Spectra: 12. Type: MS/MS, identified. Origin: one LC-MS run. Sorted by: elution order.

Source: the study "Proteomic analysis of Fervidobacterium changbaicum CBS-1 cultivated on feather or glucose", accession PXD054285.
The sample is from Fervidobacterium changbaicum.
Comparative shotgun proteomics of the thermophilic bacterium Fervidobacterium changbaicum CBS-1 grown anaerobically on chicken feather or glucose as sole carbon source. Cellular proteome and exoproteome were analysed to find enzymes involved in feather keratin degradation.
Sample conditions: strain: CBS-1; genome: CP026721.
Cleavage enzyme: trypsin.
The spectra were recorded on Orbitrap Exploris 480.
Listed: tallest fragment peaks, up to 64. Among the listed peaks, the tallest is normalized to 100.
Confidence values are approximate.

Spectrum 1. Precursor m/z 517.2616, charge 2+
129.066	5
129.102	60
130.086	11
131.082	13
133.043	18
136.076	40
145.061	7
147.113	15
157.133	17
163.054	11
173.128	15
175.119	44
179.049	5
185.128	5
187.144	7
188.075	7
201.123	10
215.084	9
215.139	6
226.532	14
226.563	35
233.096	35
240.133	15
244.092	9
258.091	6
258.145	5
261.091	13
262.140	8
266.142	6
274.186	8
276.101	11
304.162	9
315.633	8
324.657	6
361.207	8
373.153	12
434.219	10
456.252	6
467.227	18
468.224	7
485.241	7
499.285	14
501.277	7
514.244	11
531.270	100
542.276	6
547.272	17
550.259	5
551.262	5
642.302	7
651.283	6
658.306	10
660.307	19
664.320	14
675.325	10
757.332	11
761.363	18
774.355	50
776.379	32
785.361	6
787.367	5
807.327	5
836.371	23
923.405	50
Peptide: GSLTQADVDK
Estimated confidence: 0.90
Runners-up: -
Peak labels:
- y1-H2O, 129.102
- y1-NH3, 130.086
- b2, 145.061
- y1, 147.113
- b3-H2O, 240.133
- b3, 258.145
- y2, 262.140
- y3, 361.207
- y5, 547.272
- y6-NH3, 658.306
- y6, 675.325
- y7, 776.379

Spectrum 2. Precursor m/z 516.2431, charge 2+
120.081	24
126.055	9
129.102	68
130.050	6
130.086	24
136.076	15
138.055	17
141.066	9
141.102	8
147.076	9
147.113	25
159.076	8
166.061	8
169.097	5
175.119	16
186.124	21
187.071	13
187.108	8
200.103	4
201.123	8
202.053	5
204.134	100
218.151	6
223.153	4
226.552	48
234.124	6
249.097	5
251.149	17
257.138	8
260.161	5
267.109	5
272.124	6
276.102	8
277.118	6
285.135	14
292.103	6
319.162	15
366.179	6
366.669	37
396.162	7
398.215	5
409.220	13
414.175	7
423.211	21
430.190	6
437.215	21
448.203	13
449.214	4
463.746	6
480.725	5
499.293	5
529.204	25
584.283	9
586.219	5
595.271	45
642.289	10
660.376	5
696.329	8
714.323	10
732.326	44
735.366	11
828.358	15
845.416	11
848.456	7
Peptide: ADIHFEDGK
Estimated confidence: 0.99
Runners-up: -
Peak labels:
- imm(F), 120.081
- y1-H2O, 129.102
- y1-NH3, 130.086
- y1, 147.113
- a2, 159.076
- y2-H2O, 186.124
- b2, 187.071
- y2-NH3, 187.108
- y2, 204.134
- int IH, 251.149
- int HF-CO, 257.138
- int FE, 277.118
- int HF, 285.135
- y3, 319.162
- int DIH, 366.179
- y6^2, 366.669
- a4, 409.220
- int HFE, 414.175
- y7^2, 423.211
- y4-H2O, 430.190
- b4, 437.215
- y4, 448.203
- y8^2, 480.725
- int HFED, 529.204
- b5, 584.283
- y5, 595.271
- y6-H2O, 714.323
- y6, 732.326
- b7, 828.358
- y7, 845.416

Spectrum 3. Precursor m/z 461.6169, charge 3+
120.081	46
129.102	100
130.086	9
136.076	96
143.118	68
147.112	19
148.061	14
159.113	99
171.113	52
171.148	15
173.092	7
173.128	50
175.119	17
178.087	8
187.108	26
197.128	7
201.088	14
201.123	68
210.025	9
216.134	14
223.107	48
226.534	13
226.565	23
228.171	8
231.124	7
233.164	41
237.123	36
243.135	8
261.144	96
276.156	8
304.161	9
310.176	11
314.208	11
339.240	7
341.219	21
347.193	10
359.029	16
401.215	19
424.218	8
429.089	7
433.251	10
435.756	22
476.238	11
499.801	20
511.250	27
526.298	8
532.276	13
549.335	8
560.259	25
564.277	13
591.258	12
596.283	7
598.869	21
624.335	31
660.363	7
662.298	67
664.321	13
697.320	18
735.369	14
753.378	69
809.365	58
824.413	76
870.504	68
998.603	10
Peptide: SVVVKPLKVEER
Estimated confidence: 0.99
Runners-up: -
Peak labels:
- a2, 159.113
- y1, 175.119
- b2, 187.108
- y2, 304.161
- y7^2, 435.756
- y8^2, 499.801
- y4, 532.276
- y9^2, 549.335
- y10^2, 598.869
- y5, 660.363
- y7, 870.504
- y8, 998.603
Probable co-eluting peptide: VAELSNYK (2+), giving y1 147.112, b2 171.113, y2 310.176, y3 424.218, y4 511.250, y5 624.335, y6 753.378, y7 824.413

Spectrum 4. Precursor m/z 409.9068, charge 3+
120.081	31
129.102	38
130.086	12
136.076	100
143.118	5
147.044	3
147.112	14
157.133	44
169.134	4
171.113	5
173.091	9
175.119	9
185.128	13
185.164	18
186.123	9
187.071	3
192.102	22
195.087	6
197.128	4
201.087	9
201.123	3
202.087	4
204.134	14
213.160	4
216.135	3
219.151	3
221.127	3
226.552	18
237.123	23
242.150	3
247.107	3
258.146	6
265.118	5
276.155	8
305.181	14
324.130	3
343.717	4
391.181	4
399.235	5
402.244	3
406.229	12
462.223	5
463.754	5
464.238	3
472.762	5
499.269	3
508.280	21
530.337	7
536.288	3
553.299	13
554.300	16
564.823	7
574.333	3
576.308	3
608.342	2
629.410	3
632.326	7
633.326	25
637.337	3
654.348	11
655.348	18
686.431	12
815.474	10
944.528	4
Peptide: VLAEEGVKNIR
Estimated confidence: 0.99
Runners-up: -
Peak labels:
- y1, 175.119
- a2, 185.164
- b2, 213.160
- y6^2, 343.717
- y7-H2O^2, 399.235
- y3, 402.244
- y8-H2O^2, 463.754
- y8^2, 472.762
- y9^2, 508.280
- y4, 530.337
- y10^2, 564.823
- y5, 629.410
- y6, 686.431
- y7, 815.474
Probable co-eluting peptide: ALGIADEK (2+), giving y1 147.112, b2 185.128, b3 242.150, y2 276.155, y3 391.181, y4 462.223, y6 632.326

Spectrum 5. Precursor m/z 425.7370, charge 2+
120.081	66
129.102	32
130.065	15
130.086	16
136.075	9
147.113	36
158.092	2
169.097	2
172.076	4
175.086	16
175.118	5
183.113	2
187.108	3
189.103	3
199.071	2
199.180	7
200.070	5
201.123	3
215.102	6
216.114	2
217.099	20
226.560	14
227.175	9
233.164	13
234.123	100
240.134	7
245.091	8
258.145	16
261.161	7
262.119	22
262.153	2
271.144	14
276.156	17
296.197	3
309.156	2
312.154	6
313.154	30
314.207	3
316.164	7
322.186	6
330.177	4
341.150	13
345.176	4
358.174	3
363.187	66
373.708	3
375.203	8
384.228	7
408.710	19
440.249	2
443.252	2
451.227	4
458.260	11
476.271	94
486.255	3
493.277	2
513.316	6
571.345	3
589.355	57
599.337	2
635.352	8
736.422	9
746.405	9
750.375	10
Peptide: NFILSEK
Estimated confidence: 0.99
Runners-up: -
Peak labels:
- imm(F), 120.081
- y1-H2O, 129.102
- y1-NH3, 130.086
- y1, 147.113
- int LS-H2O, 183.113
- int IL-CO, 199.180
- int LS, 201.123
- int IL, 227.175
- int FI-CO, 233.164
- a2, 234.123
- b2-NH3, 245.091
- y2-H2O, 258.145
- int FI, 261.161
- b2, 262.119
- y2, 276.156
- int ILS-H2O, 296.197
- int ILS, 314.207
- y3-H2O, 345.176
- b3-NH3, 358.174
- y3, 363.187
- b3, 375.203
- int ILSE, 443.252
- y4-H2O, 458.260
- y4, 476.271
- y5-H2O, 571.345
- y5, 589.355
- y6, 736.422

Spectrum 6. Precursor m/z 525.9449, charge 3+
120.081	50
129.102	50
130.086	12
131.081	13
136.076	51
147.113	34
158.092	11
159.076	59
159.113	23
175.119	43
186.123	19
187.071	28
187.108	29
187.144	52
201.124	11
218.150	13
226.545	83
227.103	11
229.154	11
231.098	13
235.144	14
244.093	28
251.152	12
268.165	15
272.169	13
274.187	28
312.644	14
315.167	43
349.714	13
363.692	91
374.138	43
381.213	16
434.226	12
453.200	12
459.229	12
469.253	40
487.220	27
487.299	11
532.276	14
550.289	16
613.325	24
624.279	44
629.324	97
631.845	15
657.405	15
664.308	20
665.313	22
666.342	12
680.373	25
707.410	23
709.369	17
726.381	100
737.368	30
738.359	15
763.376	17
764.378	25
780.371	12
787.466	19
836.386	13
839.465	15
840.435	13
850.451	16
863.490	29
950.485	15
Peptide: LHPM[+15.9949]ELLPPEEVR
Estimated confidence: 0.99
Runners-up: -
Peak labels:
- y1-NH3, 158.092
- y1, 175.119
- b2, 251.152
- y2, 274.187
- b5^2, 312.644
- y5^2, 315.167
- y6^2, 363.692
- int PM[+15.9949]E, 374.138
- int PPEE, 453.200
- int PM[+15.9949]EL, 487.220
- y4, 532.276
- b5, 624.279
- y5, 629.324
- a6, 709.369
- y6, 726.381
- b6, 737.368
- y7, 839.465
- b7, 850.451

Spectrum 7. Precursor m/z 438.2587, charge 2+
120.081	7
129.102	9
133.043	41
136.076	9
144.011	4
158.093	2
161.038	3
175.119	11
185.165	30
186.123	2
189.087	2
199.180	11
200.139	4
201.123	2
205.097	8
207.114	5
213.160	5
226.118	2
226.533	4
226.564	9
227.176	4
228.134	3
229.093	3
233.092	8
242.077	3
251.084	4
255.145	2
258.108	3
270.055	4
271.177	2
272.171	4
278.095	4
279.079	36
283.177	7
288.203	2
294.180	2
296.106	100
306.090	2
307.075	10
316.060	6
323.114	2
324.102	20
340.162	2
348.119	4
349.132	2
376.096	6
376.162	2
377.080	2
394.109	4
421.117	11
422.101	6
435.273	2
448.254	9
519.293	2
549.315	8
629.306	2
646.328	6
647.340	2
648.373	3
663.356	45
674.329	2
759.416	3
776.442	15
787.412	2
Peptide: VLNNFLR
Estimated confidence: 0.99
Runners-up: -
Peak labels:
- imm(F), 120.081
- y1-NH3, 158.093
- y1, 175.119
- a2, 185.165
- b2, 213.160
- y2-NH3, 271.177
- y2, 288.203
- int NNF, 376.162
- y3, 435.273
- y4, 549.315
- y5-NH3, 646.328
- y5, 663.356
- y6-NH3, 759.416
- y6, 776.442

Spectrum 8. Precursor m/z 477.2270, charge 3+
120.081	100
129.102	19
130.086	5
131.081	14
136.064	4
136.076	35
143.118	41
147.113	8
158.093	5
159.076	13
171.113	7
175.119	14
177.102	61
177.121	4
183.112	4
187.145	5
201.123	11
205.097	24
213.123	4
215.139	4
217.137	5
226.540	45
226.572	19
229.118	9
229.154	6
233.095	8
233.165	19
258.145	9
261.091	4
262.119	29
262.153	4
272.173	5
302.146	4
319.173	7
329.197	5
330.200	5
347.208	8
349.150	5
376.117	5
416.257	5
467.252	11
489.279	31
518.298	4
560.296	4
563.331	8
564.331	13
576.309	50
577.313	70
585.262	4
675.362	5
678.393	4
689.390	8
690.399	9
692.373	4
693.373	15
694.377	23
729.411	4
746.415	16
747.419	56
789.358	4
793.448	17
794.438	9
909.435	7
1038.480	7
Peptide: FLMEDFENKEK
Estimated confidence: 0.99
Runners-up: -
Peak labels:
- imm(F), 120.081
- y1-H2O, 129.102
- y1-NH3, 130.086
- y1, 147.113
- a2, 233.165
- y2-H2O, 258.145
- y4, 518.298
- y9^2, 585.262
- y7, 909.435
- y8, 1038.480

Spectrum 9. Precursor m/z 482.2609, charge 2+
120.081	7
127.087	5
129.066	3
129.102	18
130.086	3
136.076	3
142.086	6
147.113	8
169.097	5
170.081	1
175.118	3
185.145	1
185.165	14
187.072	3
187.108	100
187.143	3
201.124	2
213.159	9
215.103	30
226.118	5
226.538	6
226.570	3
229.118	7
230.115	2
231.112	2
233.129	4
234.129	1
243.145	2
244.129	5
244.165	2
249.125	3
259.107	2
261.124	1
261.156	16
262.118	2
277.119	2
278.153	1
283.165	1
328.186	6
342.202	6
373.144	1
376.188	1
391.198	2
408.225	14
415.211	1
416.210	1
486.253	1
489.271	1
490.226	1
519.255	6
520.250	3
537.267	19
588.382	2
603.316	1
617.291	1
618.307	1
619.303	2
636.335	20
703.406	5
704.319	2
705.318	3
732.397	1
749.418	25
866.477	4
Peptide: DVLVEFNK
Estimated confidence: 0.99
Runners-up: -
Peak labels:
- imm(F), 120.081
- y1-H2O, 129.102
- y1-NH3, 130.086
- y1, 147.113
- int VL-CO, 185.165
- a2, 187.108
- int VE-CO, 201.124
- int VL, 213.159
- b2, 215.103
- int VE, 229.118
- y2-H2O, 243.145
- y2-NH3, 244.129
- int EF-CO, 249.125
- int EF-H2O, 259.107
- y2, 261.156
- int FN, 262.118
- int EF, 277.119
- b3, 328.186
- int LVE, 342.202
- int VEF, 376.188
- y3-NH3, 391.198
- y3, 408.225
- int LVEF, 489.271
- int VEFN, 490.226
- y4-H2O, 519.255
- y4, 537.267
- y5-NH3, 619.303
- y5, 636.335
- y6-NH3, 732.397
- y6, 749.418

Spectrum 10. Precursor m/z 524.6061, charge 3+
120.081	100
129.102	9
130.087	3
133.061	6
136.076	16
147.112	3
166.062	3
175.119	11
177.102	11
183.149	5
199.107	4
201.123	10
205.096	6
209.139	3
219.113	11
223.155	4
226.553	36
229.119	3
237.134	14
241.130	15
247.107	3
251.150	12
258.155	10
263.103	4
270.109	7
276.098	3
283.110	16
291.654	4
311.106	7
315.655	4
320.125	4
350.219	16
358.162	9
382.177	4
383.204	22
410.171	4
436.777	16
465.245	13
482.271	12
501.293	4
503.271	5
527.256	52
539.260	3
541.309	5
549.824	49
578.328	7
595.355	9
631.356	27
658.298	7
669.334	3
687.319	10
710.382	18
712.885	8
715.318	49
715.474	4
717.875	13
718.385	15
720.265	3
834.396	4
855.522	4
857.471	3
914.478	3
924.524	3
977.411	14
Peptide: M[+15.9949]YYPEPFRLALR
Estimated confidence: 0.99
Runners-up: -
Peak labels:
- imm(F), 120.081
- imm(Y), 136.076
- y1, 175.119
- b2-CH4SO, 247.107
- a2, 283.110
- b2, 311.106
- b3-CH4SO, 410.171
- y7^2, 436.777
- y8^2, 501.293
- precursor-CH4SO^3, 503.271
- y9-NH3^2, 541.309
- y9^2, 549.824
- y10^2, 631.356
- y11^2, 712.885
- y7-NH3, 855.522

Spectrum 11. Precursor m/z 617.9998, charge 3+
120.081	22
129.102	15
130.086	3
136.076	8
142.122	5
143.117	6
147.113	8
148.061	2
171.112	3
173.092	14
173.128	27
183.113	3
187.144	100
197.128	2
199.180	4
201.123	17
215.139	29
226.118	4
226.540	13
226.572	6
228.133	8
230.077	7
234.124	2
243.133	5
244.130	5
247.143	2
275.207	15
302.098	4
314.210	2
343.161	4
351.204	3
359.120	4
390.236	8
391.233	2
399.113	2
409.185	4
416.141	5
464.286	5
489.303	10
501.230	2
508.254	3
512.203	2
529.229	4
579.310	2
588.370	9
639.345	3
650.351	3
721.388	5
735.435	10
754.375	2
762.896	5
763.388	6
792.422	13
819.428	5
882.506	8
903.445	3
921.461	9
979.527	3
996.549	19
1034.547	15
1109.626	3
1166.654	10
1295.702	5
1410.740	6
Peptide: TIINDEGINFFVVDKK
Estimated confidence: 0.99
Runners-up: -
Peak labels:
- imm(F), 120.081
- y1-H2O, 129.102
- y1-NH3, 130.086
- int GI-CO, 143.117
- y1, 147.113
- int GI, 171.112
- a2, 187.144
- b2-H2O, 197.128
- b2, 215.139
- int IN, 228.133
- int ND, 230.077
- int DK, 244.130
- int FV, 247.143
- y2, 275.207
- int DEG, 302.098
- int IND, 343.161
- int NDE, 359.120
- y3, 390.236
- int NFF, 409.185
- int NDEG, 416.141
- y4, 489.303
- int NFFV, 508.254
- y5, 588.370
- y11-H2O^2, 639.345
- y6, 735.435
- y13-NH3^2, 754.375
- y14^2, 819.428
- y7, 882.506
- y8-NH3, 979.527
- y8, 996.549
- y9, 1109.626
- y10, 1166.654
- y11, 1295.702
Probable co-eluting peptide: TVLEAAADLGFK (2+), giving b2 201.123, y3 351.204, y4 464.286, y5 579.310, y6 650.351, y7 721.388, y8 792.422, y9 921.461, y10 1034.547

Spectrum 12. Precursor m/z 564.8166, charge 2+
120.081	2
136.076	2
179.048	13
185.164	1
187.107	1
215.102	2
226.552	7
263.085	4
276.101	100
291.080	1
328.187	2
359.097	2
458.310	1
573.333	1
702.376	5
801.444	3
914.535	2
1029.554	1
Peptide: VDLVEDLLGR
Estimated confidence: 0.90
Runners-up: -
Peak labels:
- a2, 187.107
- b2, 215.102
- b3, 328.187
- y4, 458.310
- y5, 573.333
- y6, 702.376
- y7, 801.444
- y8, 914.535
- y9, 1029.554